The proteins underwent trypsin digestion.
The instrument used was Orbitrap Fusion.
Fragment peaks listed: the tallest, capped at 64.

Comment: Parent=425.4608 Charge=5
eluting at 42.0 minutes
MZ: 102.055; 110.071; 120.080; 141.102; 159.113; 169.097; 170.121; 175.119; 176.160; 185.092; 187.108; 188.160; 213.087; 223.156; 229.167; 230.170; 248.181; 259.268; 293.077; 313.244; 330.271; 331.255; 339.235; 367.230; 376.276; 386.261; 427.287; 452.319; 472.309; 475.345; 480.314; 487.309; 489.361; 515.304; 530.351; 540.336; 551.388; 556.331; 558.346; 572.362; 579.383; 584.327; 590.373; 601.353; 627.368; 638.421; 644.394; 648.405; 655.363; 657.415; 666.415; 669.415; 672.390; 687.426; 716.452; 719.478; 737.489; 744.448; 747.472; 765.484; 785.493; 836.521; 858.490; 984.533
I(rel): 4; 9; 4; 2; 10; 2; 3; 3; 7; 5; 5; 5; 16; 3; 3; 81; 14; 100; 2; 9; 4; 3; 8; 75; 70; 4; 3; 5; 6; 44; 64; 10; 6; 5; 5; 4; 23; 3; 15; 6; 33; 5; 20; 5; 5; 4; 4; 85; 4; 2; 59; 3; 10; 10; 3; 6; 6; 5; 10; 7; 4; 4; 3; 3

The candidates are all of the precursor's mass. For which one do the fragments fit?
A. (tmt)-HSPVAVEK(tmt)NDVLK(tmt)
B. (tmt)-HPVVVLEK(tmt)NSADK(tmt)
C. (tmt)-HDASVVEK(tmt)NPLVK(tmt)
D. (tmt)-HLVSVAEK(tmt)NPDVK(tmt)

Candidate D: (tmt)-HLVSVAEK(tmt)NPDVK(tmt).

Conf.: 99%
Annotation: 376.276: y1 | 475.345: y2 | 590.373: y3 | 687.426: y4 | 644.394: y7++ | 367.230: b1 | 480.314: b2 | 579.383: b3 | 666.415: b4 | 765.484: b5 | 836.521: b6 | 572.362: y3-H2O | 669.415: y4-H2O | 648.405: b4-H2O | 747.472: b5-H2O | 339.235: a1 | 452.319: a2 | 551.388: a3 | 638.421: a4 | 737.489: a5 | 159.113: VS-CO internal | 169.097: VS-H2O internal | 185.092: PD-CO internal | 187.108: VS internal | 213.087: PD internal | 472.309: K(tmt)N internal | 487.309: EK(tmt) internal | 540.336: AEK(tmt)-H2O internal | 558.346: AEK(tmt) internal | 601.353: EK(tmt)N internal | 657.415: VAEK(tmt) internal | 672.390: AEK(tmt)N internal | 102.055: immonium E | 110.071: immonium H | 230.170: tag ion